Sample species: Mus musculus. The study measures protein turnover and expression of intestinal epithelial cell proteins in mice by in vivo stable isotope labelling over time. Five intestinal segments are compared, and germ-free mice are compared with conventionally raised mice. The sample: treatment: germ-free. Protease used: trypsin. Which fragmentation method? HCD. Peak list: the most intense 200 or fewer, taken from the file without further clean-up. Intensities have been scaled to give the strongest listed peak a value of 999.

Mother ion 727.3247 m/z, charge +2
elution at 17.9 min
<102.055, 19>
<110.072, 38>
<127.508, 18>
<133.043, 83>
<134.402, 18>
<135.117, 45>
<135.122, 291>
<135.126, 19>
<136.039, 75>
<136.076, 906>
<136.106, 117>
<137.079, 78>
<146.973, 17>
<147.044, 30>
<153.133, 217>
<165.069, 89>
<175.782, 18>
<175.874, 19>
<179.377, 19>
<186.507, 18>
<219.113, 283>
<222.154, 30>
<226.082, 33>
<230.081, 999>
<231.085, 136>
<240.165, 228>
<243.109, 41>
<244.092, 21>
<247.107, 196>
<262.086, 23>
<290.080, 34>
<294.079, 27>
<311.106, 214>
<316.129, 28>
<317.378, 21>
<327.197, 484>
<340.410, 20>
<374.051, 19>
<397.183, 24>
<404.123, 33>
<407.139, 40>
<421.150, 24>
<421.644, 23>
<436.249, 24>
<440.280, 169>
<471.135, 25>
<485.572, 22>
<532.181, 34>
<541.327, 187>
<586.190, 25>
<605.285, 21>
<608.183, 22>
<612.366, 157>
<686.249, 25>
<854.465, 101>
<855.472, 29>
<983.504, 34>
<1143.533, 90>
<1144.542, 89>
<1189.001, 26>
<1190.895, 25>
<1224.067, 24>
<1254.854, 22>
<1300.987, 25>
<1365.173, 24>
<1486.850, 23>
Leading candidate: YM[+15.9949]C[+57.0215]ENQATISSK[+6.0201] (0.99)
Modifications: oxidation on M2, carbamidomethylation on C3 and a heavy SILAC label on K12
From protein: Albumin (Alb, P07724)
Residues: 287-298
Organism: Mus musculus
Ions assigned: imm. E (102.055); imm. C(cam) (133.043); y1-H2O (135.122); imm. Y (136.076); y1-NH3 (136.106); imm. Y isotope (137.079); y1 (153.133); y2-H2O (222.154); int EN-H2O (226.082); y2 (240.165); int NQ (243.109); int EN (244.092); b2-CH4SO (247.107); int C[+57.0215]E-CO (262.086); int C[+57.0215]E (290.080); b2 (311.106); y3 (327.197); int C[+57.0215]EN (404.123); b3-CH4SO (407.139); y4 (440.280); b3 (471.135); int C[+57.0215]ENQ (532.181); y5 (541.327); y6 (612.366); y8 (854.465); y8 isotope (855.472); y9 (983.504); y10 (1143.533); y10 isotope (1144.542)